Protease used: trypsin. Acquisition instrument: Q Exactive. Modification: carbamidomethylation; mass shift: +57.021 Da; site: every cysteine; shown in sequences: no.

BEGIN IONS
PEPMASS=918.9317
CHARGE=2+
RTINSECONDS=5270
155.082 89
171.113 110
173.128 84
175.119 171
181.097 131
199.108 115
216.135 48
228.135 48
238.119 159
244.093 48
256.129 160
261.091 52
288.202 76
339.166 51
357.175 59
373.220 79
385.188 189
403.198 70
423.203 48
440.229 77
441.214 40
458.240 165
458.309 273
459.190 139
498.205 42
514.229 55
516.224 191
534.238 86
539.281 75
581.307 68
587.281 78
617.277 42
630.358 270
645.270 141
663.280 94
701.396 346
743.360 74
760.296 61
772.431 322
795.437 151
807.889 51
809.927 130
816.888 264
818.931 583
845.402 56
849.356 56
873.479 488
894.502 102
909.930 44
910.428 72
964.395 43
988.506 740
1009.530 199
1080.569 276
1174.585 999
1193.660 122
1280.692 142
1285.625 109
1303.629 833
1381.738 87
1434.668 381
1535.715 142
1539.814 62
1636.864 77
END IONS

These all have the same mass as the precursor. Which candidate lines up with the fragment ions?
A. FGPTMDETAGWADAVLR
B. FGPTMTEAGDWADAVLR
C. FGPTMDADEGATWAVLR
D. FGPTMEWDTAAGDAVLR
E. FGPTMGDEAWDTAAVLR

D

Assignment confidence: secure, 99%
Labelled peaks: 155.082 internal GP | 171.113 internal AV | 175.119 y1+ | 181.097 internal PT-H2O | 199.108 internal PT | 238.119 internal GPT-H2O | 244.093 internal AGD | 256.129 internal GPT | 261.091 internal ME | 288.202 y2+ | 385.188 b4-H2O+ | 403.198 b4+ | 458.309 y4+ | 459.190 internal PTME | 516.224 b5-H2O+ | 534.238 b5+ | 630.358 y6+ | 645.270 b6-H2O+ | 663.280 b6+ | 701.396 y7+ | 760.296 internal PTMEWD | 772.431 y8+ | 807.889 y15-H2O++ | 816.888 y15++ | 845.402 y16++ | 849.356 b7+ | 873.479 y9+ | 909.930 parent-H2O++ | 910.428 parent-NH3++ | 964.395 b8+ | 988.506 y10+ | 1174.585 y11+ | 1285.625 y12-H2O+ | 1303.629 y12+ | 1434.668 y13+ | 1535.715 y14+
Another precursor seems to contribute: SLPGTTSLADVTLSGVYR, 2+, precursor 918.99. Ions: 581.307 y5+ | 795.437 y7+ | 894.502 y8+ | 1009.530 y9+ | 1080.569 y10+ | 1193.660 y11+ | 1280.692 y12+ | 1381.738 y13+ | 1636.864 y16+